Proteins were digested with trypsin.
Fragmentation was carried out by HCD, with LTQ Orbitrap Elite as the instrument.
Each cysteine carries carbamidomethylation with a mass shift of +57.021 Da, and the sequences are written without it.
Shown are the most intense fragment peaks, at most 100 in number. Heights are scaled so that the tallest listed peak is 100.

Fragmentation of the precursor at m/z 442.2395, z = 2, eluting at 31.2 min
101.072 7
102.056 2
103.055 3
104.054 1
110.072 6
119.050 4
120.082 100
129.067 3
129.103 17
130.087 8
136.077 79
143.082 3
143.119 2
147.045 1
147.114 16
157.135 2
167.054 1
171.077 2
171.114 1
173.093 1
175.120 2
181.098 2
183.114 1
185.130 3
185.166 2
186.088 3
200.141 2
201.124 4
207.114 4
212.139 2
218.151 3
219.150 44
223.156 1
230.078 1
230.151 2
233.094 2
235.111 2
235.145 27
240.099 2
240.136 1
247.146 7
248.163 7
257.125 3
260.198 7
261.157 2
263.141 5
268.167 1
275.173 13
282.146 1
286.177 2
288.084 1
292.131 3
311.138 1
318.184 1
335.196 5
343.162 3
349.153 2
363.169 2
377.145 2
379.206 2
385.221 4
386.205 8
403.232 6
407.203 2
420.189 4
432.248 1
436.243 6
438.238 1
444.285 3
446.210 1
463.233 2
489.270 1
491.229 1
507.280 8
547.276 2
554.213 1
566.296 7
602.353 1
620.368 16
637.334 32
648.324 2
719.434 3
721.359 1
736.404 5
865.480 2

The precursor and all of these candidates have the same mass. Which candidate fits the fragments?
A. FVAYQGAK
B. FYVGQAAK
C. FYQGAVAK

(A)

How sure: secure, 99%
Annotated peaks: 120.082 Imm-F | 136.077 Imm-Y | 219.150 a2 | 637.334 y6 | 129.103 y1-H2O | 147.114 y1 | 275.173 y3 | 386.205 y4-NH3 | 130.087 y1-NH3 | 566.296 y5 | 247.146 b2 | 101.072 Imm-Q | 403.232 y4 | 736.404 y7 | 385.221 y4-H2O | 207.114 internal AY-CO | 420.189 internal AYQG | 201.124 y2-NH3 | 129.067 internal GA | 292.131 internal YQ | 257.125 internal QGA | 218.151 y2 | 186.088 internal QG | 235.111 internal AY | 363.169 internal AYQ | 648.324 b6-H2O | 463.233 b4-H2O | 349.153 internal YQG | 143.119 internal VA-CO | 200.141 y2-H2O | 171.114 internal VA | 318.184 b3
Looks chimeric with: YVIATSTK (2+), giving 248.163 y2 | 263.141 b2 | 335.196 y3 | 436.243 y4 | 507.280 y5 | 620.368 y6 | 719.434 y7